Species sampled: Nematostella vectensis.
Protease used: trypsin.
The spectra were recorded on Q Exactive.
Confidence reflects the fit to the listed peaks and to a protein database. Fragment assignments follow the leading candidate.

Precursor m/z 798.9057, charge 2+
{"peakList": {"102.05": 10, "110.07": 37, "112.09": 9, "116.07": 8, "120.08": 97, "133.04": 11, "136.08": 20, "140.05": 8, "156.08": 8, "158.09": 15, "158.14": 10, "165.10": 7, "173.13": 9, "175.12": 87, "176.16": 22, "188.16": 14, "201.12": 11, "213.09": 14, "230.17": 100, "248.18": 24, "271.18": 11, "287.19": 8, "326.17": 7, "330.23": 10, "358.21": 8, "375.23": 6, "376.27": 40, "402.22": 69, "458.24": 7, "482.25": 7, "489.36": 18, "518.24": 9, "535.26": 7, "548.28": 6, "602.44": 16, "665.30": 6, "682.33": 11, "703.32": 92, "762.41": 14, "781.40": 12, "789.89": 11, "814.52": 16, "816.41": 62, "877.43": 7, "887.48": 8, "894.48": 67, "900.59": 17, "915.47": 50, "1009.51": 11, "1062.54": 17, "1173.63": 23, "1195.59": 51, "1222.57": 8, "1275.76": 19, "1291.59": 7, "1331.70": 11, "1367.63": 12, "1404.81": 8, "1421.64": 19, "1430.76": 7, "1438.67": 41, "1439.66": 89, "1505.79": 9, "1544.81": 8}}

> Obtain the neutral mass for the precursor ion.
1595.797 Da, found by subtracting 1.00728 from the m/z and multiplying the difference by 2.

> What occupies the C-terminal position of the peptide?
It is arginine (R).

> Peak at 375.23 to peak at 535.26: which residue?
Subtraction gives 160.03, which matches the residue mass of cysteine (C) with carbamidomethylation (160.03).

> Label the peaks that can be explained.
  175.12 y1
  375.23 y3
  535.26 y4
  682.33 y5
  781.40 y6
  894.48 y7
  1009.51 y8
  1195.59 y9
  287.19 b1
  402.22 b2
  703.32 b4
  816.41 b5
  915.47 b6
  1062.54 b7
  1222.57 b8
  158.09 y1-NH3
  271.18 y2-NH3
  358.21 y3-NH3
  518.24 y4-NH3
  665.30 y5-NH3
  1291.59 b9-H2O
  887.48 a6
  789.89 prec-H2O++
  173.13 int. SI-CO
  201.12 int. SI
  112.09 imm. R-NH3
  120.08 imm. F
  133.04 imm. C(cam)
  230.17 cleaved tag

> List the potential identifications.
[TMT6plex]-GDWDLVFC[Carbamidomethyl]SIR (prob. 0.99)

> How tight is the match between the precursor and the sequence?
Calculated m/z: 798.9057; error: 0.0 ppm.

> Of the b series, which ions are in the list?
b1, b2, b4, b5, b6, b7 and b8.

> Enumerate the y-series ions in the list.
y1, y3, y4, y5, y6, y7, y8 and y9.